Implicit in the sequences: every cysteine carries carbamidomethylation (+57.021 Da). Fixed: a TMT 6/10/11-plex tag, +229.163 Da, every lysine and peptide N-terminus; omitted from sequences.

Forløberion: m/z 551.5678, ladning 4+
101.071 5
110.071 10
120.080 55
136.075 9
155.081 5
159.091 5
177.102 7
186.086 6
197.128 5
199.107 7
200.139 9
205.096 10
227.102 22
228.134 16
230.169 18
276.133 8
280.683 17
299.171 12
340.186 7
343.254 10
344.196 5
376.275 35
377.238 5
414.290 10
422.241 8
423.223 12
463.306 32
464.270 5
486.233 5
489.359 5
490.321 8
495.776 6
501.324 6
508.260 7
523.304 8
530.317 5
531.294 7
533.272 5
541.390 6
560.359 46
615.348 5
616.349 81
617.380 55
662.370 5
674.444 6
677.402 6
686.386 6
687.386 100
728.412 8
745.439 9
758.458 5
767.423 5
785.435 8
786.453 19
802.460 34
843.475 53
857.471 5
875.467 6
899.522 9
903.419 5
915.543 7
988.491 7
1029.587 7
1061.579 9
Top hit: IASDAVGFALNLGQGPSK, firm
Modified residues: only the fixed ones
Precursor error: +0.3 ppm
Explained intensity: 76%
Protein: Galectin (LGALS2, A0ABI7ZHP8)
Location: 56-73
Protein's organism: Felis catus
Observed mass: 2202.242 Da
Fragment assignments: {"imm Q": 101.071, "imm F": 120.080, "int GP": 155.081, "int GF-CO": 177.102, "int GQ": 186.086, "int LN-CO": 200.139, "int GF": 205.096, "int LN": 228.134, "tag ion": 230.169, "int GFA": 276.133, "y3++": 280.683, "int ALN": 299.171, "b1+": 343.254, "y1+": 376.275, "b2+": 414.290, "y2+": 463.306, "b3+": 501.324, "y3+": 560.359, "b4+": 616.349, "y4+": 617.380, "b5+": 687.386, "y5-NH3+": 728.412, "y5+": 745.439, "a6+": 758.458, "y6-NH3+": 785.435, "b6+": 786.453, "y6+": 802.460, "b7+": 843.475, "y7+": 915.543, "y8+": 1029.587, "b9+": 1061.579}

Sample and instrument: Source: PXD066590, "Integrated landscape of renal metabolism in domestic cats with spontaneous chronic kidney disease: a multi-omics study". Sampled organism(s): Felis catus. The sample: material: kidney cortex. The peptides come from proteins digested with trypsin. Source instrument: Orbitrap Fusion Lumos.